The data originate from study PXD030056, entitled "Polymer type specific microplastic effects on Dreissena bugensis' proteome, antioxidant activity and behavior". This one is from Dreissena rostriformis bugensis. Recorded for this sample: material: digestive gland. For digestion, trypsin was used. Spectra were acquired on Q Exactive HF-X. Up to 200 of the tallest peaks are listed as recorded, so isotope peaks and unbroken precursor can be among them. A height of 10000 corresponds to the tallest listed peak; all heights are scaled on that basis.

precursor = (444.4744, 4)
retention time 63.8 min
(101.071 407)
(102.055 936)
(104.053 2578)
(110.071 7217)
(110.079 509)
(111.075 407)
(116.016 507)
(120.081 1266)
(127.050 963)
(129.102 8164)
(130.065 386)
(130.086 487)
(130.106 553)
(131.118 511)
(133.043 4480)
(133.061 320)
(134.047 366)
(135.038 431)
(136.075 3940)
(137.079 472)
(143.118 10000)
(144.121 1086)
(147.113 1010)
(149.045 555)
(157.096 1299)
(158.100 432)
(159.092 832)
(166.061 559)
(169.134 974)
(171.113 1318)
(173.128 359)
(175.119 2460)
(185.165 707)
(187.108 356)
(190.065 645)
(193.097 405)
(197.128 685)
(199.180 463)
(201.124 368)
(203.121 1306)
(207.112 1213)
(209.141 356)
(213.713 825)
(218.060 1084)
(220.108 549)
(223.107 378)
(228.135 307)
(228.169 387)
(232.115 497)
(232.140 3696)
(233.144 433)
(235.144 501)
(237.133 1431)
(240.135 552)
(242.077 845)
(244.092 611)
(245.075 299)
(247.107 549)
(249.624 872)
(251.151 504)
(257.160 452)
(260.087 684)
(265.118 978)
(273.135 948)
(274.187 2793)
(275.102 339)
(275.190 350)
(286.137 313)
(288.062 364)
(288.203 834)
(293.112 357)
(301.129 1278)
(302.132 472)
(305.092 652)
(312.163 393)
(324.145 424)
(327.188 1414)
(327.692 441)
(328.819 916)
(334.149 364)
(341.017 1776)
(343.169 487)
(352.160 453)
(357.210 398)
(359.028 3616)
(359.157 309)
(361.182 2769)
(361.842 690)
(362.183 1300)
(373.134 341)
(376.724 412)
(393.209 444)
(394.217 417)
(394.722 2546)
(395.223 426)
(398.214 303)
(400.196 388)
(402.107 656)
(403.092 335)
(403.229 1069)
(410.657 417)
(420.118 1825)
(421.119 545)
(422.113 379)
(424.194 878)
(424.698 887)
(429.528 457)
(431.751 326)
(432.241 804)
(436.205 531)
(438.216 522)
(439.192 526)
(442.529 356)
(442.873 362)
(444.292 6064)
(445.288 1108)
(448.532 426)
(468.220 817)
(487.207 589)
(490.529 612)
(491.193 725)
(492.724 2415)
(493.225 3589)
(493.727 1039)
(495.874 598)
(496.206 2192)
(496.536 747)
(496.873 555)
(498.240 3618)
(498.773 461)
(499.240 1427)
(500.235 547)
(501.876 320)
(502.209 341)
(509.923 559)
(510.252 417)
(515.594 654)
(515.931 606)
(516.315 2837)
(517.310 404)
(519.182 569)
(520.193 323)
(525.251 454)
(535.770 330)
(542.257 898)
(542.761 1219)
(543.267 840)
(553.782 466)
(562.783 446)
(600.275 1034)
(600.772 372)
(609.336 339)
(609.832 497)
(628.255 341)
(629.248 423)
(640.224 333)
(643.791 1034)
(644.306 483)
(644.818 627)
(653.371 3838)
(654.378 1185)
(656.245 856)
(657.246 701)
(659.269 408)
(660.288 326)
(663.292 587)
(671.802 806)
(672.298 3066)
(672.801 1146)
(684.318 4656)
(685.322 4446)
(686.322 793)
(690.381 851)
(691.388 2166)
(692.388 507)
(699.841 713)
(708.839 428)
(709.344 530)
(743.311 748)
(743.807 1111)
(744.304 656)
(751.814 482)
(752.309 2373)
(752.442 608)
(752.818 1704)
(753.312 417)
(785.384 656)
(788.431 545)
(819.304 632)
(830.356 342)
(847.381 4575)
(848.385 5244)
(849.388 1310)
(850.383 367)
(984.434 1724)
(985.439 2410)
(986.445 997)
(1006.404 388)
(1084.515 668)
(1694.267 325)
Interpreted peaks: 101.071 Imm-Q, 102.055 Imm-E, 104.053 Imm-M, 110.071 Imm-H, 111.075 Imm-H isotope, 136.075 Imm-Y, 137.079 Imm-Y isotope, 175.119 y1+, 203.121 a2+, 257.160 y2-NH3+, 274.187 y2+, 275.190 y2+ isotope, 327.188 y5++, 327.692 y5++ isotope, 357.210 int. VKE, 373.134 int. EDQ, 376.724 y6++, 403.229 y3+, 431.751 y7-H2O++, 432.241 y7-NH3++, 439.192 b7-H2O++, 515.594 y12+++, 515.931 y12+++ isotope, 516.315 y4+, 553.782 y9-H2O++, 562.783 y9++, 653.371 y5+, 654.378 y5+ isotope, 699.841 y11-H2O++, 708.839 y11++, 709.344 y11++ isotope, 752.442 y6+
Peptide: MVKEYEDQVHLEVR (confidence 0.99)
Monoisotopic mass: 1773.8720 Da
Likely co-fragmented peptide: VGIC[+57.0215]GSDVHYWHEGR, charge 4, m/z 443.70; its peaks: 157.096 b2+, 232.140 y2+, 361.182 y3+, 498.240 y4+, 684.318 y5+, 847.381 y6+